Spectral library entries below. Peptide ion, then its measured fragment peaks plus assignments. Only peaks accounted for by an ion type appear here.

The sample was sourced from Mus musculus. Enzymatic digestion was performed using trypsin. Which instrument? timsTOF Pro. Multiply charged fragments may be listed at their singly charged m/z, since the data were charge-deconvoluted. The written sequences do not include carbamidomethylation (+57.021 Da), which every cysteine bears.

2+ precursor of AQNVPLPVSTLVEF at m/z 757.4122
m/z=277.116 | I=0.294 | label=y2-H2O / m/z=295.128 | I=0.178 | label=y2 / m/z=314.143 | I=0.393 | label=b3 / m/z=385.220 | I=0.350 | label=a4 / m/z=413.212 | I=0.735 | label=b4 /
m/z=498.291 | I=0.374 | label=internal PVSTL / m/z=510.271 | I=0.353 | label=b5 / m/z=597.355 | I=0.172 | label=internal PVSTLV / m/z=623.342 | I=0.339 | label=b6 / m/z=819.472 | I=0.120 | label=b8 /
m/z=891.479 | I=1.000 | label=y8 / m/z=989.542 | I=0.210 | label=b10-H2O / m/z=1101.618 | I=0.388 | label=y10 / m/z=1120.643 | I=0.214 | label=b11 / m/z=1219.704 | I=0.138 | label=b12
P(correct): 0.99

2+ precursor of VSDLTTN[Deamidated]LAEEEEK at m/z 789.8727
m/z=284.128 | I=0.103 | label=b3-H2O / m/z=302.135 | I=0.215 | label=b3 / m/z=316.151 | I=0.078 | label=internal SDL / m/z=405.192 | I=0.122 | label=y3 / m/z=417.199 | I=0.120 | label=internal SDLT /
m/z=498.249 | I=0.094 | label=b5-H2O / m/z=516.264 | I=0.126 | label=b5 / m/z=534.238 | I=0.221 | label=y4 / m/z=599.294 | I=0.070 | label=b6-H2O / m/z=617.316 | I=0.059 | label=b6 /
m/z=663.274 | I=0.202 | label=y5 / m/z=734.321 | I=0.317 | label=y6 / m/z=847.406 | I=0.311 | label=y7 / m/z=962.428 | I=0.992 | label=y8 / m/z=1045.471 | I=0.094 | label=y9-H2O /
m/z=1063.478 | I=1.000 | label=y9 / m/z=1164.517 | I=0.453 | label=y10 / m/z=1578.739 | I=0.377 | label=precursor
P(correct): 0.99